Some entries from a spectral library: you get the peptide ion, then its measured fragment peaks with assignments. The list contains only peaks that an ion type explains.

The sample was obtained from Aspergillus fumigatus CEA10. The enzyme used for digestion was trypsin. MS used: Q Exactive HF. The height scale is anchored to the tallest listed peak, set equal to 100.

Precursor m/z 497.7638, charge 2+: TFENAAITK
120.081:43.1 [immonium F]  129.102:8.3 [y_1-H2O]  130.086:3.8 [y_1-NH3]  147.113:7.8 [y_1]  186.088:3.2 [NA internal]  215.138:3.0 [IT internal]  221.128:100.0 [a_2]  226.083:3.4 [EN-H2O internal]  230.150:3.2 [y_2-H2O]  244.094:2.4 [EN internal]
248.161:18.0 [y_2]  249.124:13.1 [b_2]  257.125:9.1 [NAA internal]  277.117:3.0 [FE internal]  297.117:6.4 [ENA-H2O internal]  315.130:6.9 [ENA internal]  361.242:6.5 [y_3]  386.167:10.9 [ENAA internal]  432.280:5.7 [y_4]  503.319:2.3 [y_5]
617.359:7.2 [y_6]  728.390:4.2 [y_7-H2O]  729.382:2.2 [y_7-NH3]  746.404:16.2 [y_7]
Probability correct: 0.99